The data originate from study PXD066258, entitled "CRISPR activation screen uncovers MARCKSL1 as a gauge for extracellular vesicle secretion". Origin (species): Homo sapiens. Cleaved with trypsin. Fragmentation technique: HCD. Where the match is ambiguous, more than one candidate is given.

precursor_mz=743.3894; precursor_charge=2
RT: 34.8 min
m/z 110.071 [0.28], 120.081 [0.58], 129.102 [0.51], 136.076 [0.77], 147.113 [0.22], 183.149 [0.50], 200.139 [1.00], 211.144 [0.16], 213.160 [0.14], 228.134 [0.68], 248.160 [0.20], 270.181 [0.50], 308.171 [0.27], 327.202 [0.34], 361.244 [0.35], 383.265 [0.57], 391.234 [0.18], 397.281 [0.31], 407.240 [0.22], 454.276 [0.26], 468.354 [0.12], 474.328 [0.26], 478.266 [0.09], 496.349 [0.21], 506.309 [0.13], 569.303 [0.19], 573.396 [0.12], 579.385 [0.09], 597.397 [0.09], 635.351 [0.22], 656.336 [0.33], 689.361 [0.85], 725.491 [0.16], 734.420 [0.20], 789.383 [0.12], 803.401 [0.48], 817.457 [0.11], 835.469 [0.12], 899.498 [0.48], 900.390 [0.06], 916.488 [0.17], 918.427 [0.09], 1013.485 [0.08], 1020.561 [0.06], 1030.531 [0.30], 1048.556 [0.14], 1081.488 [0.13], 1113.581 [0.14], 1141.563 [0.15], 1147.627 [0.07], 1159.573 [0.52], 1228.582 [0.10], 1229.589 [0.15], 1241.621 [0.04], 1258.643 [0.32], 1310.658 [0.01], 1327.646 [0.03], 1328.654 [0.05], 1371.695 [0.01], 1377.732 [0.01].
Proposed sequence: NLVENLFSN[+0.9840]GHIK
Match confidence: 99%
Modifications: deamidation on N9; Calculated monoisotopic mass: 1484.7623 Da; Mass error: +1.3 ppm; Intensity explained: 44%; Cleavages seen: 9 of 12
Peak labels: 200.139 a2, 228.134 b2, 120.081 imm(F), 1159.573 y10, 129.102 y1-H2O, 803.401 y7, 327.202 b3, 656.336 y6, 1258.643 y11, 1030.531 y9, 110.071 imm(H), 308.171 int. GHI, 454.276 y4, 147.113 y1, 569.303 y5, 916.488 y8, 1141.563 y10-H2O, 1241.621 y11-NH3